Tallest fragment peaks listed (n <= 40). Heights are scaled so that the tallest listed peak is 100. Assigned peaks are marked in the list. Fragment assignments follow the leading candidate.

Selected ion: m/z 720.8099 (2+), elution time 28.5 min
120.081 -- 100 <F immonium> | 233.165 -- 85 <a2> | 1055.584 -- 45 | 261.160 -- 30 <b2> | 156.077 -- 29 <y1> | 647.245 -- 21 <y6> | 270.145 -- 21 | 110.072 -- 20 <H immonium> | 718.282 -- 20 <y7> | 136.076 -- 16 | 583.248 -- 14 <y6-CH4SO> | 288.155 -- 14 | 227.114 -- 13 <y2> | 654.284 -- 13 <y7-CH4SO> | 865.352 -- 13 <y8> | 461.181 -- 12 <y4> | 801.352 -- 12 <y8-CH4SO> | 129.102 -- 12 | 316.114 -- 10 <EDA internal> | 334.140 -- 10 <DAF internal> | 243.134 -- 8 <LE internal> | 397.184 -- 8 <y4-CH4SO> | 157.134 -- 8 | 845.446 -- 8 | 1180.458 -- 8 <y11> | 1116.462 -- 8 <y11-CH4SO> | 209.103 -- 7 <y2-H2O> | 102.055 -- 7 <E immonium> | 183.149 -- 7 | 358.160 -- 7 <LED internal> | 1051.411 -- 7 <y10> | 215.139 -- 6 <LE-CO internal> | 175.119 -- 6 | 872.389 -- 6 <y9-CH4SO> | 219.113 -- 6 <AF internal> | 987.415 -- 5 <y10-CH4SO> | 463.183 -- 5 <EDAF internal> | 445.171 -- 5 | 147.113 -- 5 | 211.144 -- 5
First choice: FLEDAFAGESM[+15.9949]AH
Certainty: firm, 99%
Other contenders: none found
Modified residues: oxidation on M11
Chemical formula: C63H89N15O22S
Precursor error: +1.7 ppm
Bond coverage: 8 of 12
From protein: Chain A, Rubrerythrin From Pyrococcus Furiosus (COPRO5265_0476, B5Y7T8)
Taxon: Coprothermobacter proteolyticus
Observed mass: 1439.605 Da
Residues the ladder does not order: F1-L2, D4-A5, G8-E9, S10-M11

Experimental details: The sample: organism: SEM1b microbial consortium (Ruminiclostridium thermocellum, Coprothermobacter proteolyticus, Methanothermobacter thermautotrophicus and others); material: cells from culture; medium: spruce cellulose medium; time: 13 h. For digestion, trypsin was used. The spectra come from Q Exactive, and fragmentation was by HCD.